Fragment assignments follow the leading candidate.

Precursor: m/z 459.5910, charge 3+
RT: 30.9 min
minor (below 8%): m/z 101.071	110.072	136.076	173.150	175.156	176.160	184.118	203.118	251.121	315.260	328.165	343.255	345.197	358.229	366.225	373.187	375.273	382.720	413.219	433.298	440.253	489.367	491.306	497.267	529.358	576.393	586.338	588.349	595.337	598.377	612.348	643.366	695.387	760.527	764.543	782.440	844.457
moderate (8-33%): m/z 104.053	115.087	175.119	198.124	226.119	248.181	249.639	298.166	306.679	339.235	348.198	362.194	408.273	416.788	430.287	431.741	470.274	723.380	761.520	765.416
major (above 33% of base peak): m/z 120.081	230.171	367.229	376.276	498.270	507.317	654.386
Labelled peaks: 376.28: y1 +K(tmt), 507.32: y2 +M, 654.39: y3 +F, 782.44: y4 +Q, 440.25: y5²⁺ +P, 367.23: b1 +(tmt)-H, 184.12: b1²⁺, 498.27: b2 +M, 249.64: b2²⁺, 298.17: b3²⁺ +P, 723.38: b4 +Q, 362.19: b4²⁺, 765.42: y4-NH3, 431.74: y5-NH3²⁺, 339.24: a1, 470.27: a2, 695.39: a4, 198.12: int. PQ-CO, 226.12: int. PQ, 373.19: int. PQF, 101.07: imm(Q), 104.05: imm(M), 110.07: imm(H), 120.08: imm(F), 230.17: cleaved tag
Suggested sequence: (tmt)-HMPQFMK(tmt), probability 0.99
Calculated monoisotopic mass: 1375.7510 Da
Error: +0.1 ppm
Cleavages seen: 6 of 6
Protein match: Oligoribonuclease, mitochondrial (Rexo2, Q5U1X1)
Protein positions: 154-160
Taxon: Rattus norvegicus
Neutral mass: 1375.751 Da
Order not shown by the fragments: none

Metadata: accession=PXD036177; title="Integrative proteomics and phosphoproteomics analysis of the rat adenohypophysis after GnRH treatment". Sample source (organism): Rattus norvegicus. Recorded for this sample: material: adenohypophysis; multiplexed conditions: negative control and GnRH (gonadorelin) treated. Peptides were produced with trypsin as the protease. Setup: Q Exactive HF, HCD.